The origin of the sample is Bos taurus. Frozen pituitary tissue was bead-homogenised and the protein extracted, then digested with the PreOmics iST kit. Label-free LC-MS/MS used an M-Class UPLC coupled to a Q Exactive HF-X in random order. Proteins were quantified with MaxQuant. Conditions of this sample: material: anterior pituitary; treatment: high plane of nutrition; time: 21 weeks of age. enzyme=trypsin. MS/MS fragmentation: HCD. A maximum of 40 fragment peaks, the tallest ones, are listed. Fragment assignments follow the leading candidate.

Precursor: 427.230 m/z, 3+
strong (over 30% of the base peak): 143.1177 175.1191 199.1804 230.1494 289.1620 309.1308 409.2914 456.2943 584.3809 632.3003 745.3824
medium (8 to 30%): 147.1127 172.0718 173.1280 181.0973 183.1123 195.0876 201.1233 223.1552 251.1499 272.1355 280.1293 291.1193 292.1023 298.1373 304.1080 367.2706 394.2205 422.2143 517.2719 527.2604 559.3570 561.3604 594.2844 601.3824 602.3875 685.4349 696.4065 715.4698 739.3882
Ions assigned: y1 +R at 175.12; y2 +N at 289.16; y4 +LD at 517.27; y5 +D at 632.30; y6 +I at 745.38; y9++ +NGH at 527.26; y2-NH3 at 272.14; a2 at 199.18; internal NGH at 309.13; internal INGH at 422.21
Interpretation: IINGHIDLDNR
Reliability: secure
Elemental formula: C54H90N18O18; Intensity explained: 38%; Bond coverage: 6 of 10